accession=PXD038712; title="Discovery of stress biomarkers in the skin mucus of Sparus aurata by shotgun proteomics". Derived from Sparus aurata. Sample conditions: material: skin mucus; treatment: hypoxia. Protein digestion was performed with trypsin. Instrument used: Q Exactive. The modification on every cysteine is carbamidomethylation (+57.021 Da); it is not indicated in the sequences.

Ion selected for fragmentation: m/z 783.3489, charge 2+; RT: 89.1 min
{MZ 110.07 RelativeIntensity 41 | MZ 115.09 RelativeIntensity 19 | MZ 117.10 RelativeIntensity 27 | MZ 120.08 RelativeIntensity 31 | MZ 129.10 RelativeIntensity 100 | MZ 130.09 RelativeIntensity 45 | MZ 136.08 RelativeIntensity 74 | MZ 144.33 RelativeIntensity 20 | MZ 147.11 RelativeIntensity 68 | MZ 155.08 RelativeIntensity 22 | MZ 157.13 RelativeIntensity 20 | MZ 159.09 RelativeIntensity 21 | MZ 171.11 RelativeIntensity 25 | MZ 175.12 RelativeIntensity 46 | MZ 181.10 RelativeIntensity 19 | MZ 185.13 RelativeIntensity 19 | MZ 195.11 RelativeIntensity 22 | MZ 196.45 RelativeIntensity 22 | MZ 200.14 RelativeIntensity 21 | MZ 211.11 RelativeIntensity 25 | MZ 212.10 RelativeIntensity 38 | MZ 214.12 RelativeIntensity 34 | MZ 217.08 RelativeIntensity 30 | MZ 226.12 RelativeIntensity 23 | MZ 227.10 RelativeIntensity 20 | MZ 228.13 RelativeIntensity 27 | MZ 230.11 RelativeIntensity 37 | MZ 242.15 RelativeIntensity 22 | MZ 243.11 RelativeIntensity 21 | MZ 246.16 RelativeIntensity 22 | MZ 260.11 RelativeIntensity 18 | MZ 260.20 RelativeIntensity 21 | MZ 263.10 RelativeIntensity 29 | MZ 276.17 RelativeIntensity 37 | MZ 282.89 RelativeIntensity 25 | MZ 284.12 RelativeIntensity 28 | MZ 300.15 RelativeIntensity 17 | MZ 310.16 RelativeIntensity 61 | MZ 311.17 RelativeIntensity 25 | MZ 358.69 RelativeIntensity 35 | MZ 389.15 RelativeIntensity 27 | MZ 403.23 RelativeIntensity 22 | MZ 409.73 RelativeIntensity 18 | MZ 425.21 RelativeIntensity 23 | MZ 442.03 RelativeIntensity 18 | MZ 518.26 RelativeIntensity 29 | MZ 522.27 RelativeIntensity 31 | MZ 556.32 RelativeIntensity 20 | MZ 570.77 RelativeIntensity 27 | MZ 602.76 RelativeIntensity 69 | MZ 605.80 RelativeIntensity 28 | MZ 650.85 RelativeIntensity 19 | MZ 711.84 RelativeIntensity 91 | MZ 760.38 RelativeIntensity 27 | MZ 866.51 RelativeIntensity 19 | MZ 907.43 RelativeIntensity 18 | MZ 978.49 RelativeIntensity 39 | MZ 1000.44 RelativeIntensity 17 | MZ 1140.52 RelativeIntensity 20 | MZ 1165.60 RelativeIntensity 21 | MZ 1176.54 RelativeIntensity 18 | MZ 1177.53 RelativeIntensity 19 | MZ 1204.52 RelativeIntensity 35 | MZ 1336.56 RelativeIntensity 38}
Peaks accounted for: {"175.12": "y1 +R", "246.16": "y2 +A", "1204.52": "y11", "602.76": "y11++", "263.10": "b2 +FD", "1140.52": "y11-CH4SO", "570.77": "y11-CH4SO++", "120.08": "F immonium"}
Match: FDVPGEANVEM[Oxidation]DAR - 0.90
Modified residues: oxidation on M11
Elemental formula: C65H100N18O25S
Precursor mass error: +0.3 ppm
Matched intensity: 14%
Source protein: IQ motif containing GTPase activating protein 1 (IQGAP1, A0A671W2W0)
Residues: 1447-1460
Precursor neutral mass: 1564.683 Da
Order taken from the database: F1-D2, P4-D12